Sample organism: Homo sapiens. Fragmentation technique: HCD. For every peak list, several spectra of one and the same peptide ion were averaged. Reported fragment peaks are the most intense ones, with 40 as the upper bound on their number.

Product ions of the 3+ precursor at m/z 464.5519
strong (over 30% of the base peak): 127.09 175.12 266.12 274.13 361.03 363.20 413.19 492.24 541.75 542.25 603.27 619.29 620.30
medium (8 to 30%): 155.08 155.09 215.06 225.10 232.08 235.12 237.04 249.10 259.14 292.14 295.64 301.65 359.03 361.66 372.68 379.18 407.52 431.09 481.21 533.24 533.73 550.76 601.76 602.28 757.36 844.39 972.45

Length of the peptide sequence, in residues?
Peptide length = 12 residues.

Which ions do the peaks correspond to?
y1 +R at 175.12 | y3 +ST at 363.20 | y4 +E at 492.24 | y5 +Q at 620.30 | y6 +H at 757.36 | y6^2+ at 379.18 | y7 +S at 844.39 | y8 +Q at 972.45 | y9^2+ +Q at 550.76 | y10^2+ +H at 619.29 | y10^3+ at 413.19 | b2 +GP at 155.08 | b3 +H at 292.14 | y2-NH3 at 259.14 | y5-NH3 at 603.27 | y5-H2O^2+ at 301.65 | y9-H2O^2+ at 541.75 | y9-NH3^2+ at 542.25 | b3-H2O at 274.13 | a2 at 127.09 | int. SH at 225.10 | int. PH at 235.12 | int. HQ at 266.12 | int. HQQS at 481.21

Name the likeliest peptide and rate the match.
GPHQQSHQESTR, 0.99